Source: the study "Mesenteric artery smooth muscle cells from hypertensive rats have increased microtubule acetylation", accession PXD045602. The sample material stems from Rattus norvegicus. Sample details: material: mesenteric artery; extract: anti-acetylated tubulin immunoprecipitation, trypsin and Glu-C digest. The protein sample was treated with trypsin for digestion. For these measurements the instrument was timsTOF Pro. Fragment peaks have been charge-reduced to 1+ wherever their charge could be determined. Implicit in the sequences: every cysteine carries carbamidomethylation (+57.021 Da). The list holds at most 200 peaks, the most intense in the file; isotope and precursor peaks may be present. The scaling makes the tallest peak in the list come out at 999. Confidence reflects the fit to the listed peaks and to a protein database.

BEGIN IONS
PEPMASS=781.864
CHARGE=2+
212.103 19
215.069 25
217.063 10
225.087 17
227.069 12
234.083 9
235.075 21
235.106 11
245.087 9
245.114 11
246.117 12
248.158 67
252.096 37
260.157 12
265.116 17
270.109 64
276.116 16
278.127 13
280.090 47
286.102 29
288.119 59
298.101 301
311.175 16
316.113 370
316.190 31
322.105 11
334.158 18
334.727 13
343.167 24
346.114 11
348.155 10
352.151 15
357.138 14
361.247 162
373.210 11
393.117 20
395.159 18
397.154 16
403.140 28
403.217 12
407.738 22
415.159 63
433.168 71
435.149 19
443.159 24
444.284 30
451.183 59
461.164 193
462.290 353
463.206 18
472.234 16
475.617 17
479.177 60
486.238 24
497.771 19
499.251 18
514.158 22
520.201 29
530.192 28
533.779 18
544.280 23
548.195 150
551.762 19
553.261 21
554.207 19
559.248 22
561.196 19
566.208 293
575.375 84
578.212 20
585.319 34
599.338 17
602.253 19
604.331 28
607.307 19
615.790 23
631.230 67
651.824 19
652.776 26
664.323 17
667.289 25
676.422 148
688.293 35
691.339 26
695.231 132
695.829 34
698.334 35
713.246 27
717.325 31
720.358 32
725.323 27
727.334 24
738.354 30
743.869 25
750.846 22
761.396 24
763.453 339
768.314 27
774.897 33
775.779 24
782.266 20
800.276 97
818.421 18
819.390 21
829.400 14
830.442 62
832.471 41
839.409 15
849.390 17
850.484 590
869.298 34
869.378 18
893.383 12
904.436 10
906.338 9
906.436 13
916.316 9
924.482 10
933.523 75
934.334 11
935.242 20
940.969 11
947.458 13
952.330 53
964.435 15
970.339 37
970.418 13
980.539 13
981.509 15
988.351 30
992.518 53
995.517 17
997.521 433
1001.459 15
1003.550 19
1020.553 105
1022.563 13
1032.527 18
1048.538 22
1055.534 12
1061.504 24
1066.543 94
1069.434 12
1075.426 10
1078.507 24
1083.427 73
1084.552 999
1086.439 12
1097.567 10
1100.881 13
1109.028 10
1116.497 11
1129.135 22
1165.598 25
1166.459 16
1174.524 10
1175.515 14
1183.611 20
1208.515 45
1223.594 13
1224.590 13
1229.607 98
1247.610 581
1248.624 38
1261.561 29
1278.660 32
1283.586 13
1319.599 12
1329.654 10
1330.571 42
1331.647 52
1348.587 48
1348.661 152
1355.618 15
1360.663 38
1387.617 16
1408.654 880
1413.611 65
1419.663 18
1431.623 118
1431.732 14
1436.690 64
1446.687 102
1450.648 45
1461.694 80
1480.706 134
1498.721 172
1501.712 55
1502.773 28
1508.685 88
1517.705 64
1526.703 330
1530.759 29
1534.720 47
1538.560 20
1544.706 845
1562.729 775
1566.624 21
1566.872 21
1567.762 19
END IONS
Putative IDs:
#1 DSTYS[Formyl]MSSTLTLTK	moderate, 80%
#2 another sequence or form	very weak, 20%
Measured neutral mass: 1561.713 Da
What each peak is: [(248.16, "y2"), (276.12, "a3"), (286.10, "b3-18"), (361.25, "y3"), (444.28, "y4-18"), (462.29, "y4"), (575.38, "y5"), (676.42, "y6"), (695.23, "b6-18"), (713.25, "b6"), (763.45, "y7"), (800.28, "b7"), (832.47, "y8-18"), (850.48, "y8"), (869.30, "b8-18"), (970.34, "b9-18"), (988.35, "b9"), (1083.43, "b10-18"), (1360.66, "y12"), (1562.73, "p")]